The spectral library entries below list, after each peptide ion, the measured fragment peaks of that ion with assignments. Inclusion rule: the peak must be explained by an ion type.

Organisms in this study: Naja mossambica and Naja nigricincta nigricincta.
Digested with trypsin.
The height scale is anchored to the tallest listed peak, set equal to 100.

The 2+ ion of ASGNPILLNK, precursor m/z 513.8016
697.461 (I=100) (y6+)
159.076 (I=54) (b2+)
131.081 (I=50) (a2+)
487.323 (I=46) (y4+)
261.156 (I=43) (y2+)
129.102 (I=38) (y1-H2O+)
349.233 (I=37) (y6++)
324.229 (I=36) (int PIL)
374.241 (I=33) (y3+)
183.149 (I=30) (int PI-CO)
147.113 (I=29) (y1+)
211.144 (I=25) (int PI)
198.087 (I=23) (b3-H2O+)
868.521 (I=22) (y8+)
259.104 (I=20) (int SGN)
600.408 (I=19) (y5+)
130.086 (I=17) (y1-NH3+)
141.066 (I=17) (b2-H2O+)
437.313 (I=17) (int PILL)
330.140 (I=17) (b4+)
172.072 (I=8) (int GN)
302.147 (I=7) (a4+)
Confidence: high